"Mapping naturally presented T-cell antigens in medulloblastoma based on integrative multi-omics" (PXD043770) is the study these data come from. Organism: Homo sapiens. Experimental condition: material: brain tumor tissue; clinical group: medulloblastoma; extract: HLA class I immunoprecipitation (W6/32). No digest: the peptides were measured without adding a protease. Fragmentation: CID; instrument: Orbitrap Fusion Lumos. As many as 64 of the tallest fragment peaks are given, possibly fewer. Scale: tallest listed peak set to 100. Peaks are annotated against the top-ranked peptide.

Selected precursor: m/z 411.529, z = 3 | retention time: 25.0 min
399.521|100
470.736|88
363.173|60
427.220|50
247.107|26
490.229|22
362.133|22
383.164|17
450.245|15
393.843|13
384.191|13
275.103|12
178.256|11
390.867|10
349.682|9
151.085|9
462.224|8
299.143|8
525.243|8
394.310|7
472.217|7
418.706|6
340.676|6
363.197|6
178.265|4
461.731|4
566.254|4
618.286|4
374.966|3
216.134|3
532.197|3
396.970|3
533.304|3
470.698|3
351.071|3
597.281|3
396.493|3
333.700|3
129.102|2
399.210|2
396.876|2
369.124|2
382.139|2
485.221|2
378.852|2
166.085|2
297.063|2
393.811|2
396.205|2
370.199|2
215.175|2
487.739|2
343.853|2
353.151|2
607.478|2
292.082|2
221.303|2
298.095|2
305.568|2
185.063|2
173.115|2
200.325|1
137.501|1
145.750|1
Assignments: y7++ = 470.736, y5++ = 363.173, y6++ = 427.220, b4-H2O = 490.229, b3-H2O = 362.133, b6-H2O++ = 383.164, y3 = 450.245, b2-H2O = 275.103, y7-NH3++ = 462.224, y4++ = 299.143, b8-H2O++ = 525.243, y6-NH3++ = 418.706, y7-H2O++ = 461.731, b5-H2O = 618.286, int. SK = 216.134, y4 = 597.281, y1 = 166.085
Suggested sequence: EYSKQM[Oxidation]QRF [firm]
Modified residues: oxidation on M6; Monoisotopic mass: 1231.5656 Da; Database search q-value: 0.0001; Stretches of unproven order: E1-Y2, Q7-R8